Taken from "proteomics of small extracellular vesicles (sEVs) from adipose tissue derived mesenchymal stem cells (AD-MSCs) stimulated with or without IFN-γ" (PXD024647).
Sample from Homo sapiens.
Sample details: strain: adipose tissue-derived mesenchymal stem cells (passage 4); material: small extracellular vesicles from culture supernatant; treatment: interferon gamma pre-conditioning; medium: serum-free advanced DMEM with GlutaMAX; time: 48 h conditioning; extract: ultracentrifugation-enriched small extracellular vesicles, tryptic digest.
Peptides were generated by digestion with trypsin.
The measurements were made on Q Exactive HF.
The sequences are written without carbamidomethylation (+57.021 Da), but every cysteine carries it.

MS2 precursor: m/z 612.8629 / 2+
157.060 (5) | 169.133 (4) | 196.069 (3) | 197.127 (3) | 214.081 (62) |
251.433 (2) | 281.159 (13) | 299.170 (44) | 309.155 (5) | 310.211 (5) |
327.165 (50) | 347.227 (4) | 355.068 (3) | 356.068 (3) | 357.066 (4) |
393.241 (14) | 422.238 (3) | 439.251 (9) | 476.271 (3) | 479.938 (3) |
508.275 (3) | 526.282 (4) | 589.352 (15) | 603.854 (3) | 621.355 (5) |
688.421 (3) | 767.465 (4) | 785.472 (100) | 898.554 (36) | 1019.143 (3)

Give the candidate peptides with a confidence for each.
[Formyl]-QGLLPVLESLK
Probability: 90%

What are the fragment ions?
- y3, 347.227
- y4, 476.271
- y5, 589.352
- y6, 688.421
- y7, 785.472
- y7^2+, 393.241
- y8, 898.554
- b1, 157.060
- b2, 214.081
- b3, 327.165
- y7-H2O, 767.465
- b2-H2O, 196.069
- b3-H2O, 309.155
- b4-H2O, 422.238
- a3, 299.170
- p-H2O^2+, 603.854
- int(PV-CO), 169.133
- int(PV), 197.127
- int(LPV), 310.211
- int(PVLE), 439.251
- int(PVLES), 526.282

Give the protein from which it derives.
Apolipoprotein A-I (APOA1, P15497, Bos taurus), residues 238 to 248.

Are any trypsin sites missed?
None.

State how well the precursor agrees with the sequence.
We calculate m/z 612.8635, so the error is -1.1 ppm.

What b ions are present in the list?
b1, b2 and b3.